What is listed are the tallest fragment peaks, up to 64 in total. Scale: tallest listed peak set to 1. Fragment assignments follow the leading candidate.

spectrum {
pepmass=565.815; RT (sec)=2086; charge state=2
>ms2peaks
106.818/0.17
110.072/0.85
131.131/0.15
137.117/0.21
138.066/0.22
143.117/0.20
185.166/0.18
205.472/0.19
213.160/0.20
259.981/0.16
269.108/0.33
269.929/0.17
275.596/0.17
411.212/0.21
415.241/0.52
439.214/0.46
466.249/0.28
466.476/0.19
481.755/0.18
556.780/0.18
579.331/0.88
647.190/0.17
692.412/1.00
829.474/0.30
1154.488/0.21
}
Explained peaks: 110.072 is Imm-H, 143.117 is a2, 269.108 is int MH, 415.241 is y7++, 439.214 is b4, 466.249 is y4, 579.331 is y5, 692.412 is y6, 829.474 is y7
Leading candidate: VAMHILNNGR(+6)
Estimated probability: 80%
Measured neutral mass: 1129.615 Da

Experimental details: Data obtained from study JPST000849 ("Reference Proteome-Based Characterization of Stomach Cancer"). The sample was obtained from Homo sapiens. Sample details: strain: SNU-1; material: cells; health: stomach cancer; fraction: fraction 7. Digest: trypsin. Mass spectrometer Q Exactive, fragmentation HCD.